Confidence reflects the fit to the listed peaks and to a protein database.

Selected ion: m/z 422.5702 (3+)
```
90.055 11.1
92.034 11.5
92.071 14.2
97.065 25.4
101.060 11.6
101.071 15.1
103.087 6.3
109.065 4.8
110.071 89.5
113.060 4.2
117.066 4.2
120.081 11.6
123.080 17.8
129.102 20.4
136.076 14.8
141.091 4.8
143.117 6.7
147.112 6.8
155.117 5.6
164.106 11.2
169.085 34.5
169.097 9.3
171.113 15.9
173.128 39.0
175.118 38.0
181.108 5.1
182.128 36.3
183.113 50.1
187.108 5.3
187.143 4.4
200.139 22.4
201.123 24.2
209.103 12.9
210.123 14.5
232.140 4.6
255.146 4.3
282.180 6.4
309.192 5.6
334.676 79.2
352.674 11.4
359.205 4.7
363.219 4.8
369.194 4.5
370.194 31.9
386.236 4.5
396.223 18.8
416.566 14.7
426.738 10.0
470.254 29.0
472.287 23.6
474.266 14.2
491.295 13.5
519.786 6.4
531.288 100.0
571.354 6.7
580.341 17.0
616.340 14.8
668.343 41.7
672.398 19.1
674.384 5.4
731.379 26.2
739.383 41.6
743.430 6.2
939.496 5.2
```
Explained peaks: y1 (175.118) | y4 (474.266) | y5 (531.288) | y6 (668.343) | y6 2+ (334.676) | y7 (739.383) | y7 2+ (370.194) | y8 2+ (426.738) | y9 (939.496) | y9 2+ (470.254) | y10 2+ (519.786) | b2-H2O (210.123) | b3-H2O (309.192) | b4-H2O (396.223) | b6-H2O (580.341) | b7-H2O 2+ (359.205) | a1 (101.071) | a2 (200.139) | parent-H2O 3+ (416.566) | internal GL-CO (143.117) | internal VS-H2O (169.097) | internal GL (171.113) | internal SI-CO (173.128) | internal AH-CO (181.108) | internal SI-H2O (183.113) | internal VS (187.108) | internal SI (201.123) | internal AH (209.103) | Imm-H (110.071)
Peptide candidates:
* QVVSIAHGGLER | very strong, 99%
Modifications: none
Formula: C54H92N18O17
Monoisotopic mass: 1264.6888 Da
Mass error: -0.0 ppm
Backbone bonds with an ion: 8 of 11
Protein's organism: Chlamydomonas reinhardtii
Residues the ladder does not order: Q1-V2, G9-E11

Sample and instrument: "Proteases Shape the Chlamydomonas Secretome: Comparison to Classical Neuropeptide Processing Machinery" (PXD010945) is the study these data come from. Taxon: Chlamydomonas reinhardtii. The sample: material: soluble secretome of mating gametes; extract: SDS-PAGE gel slice, tryptic digest. enzyme=trypsin. Run on Orbitrap Fusion.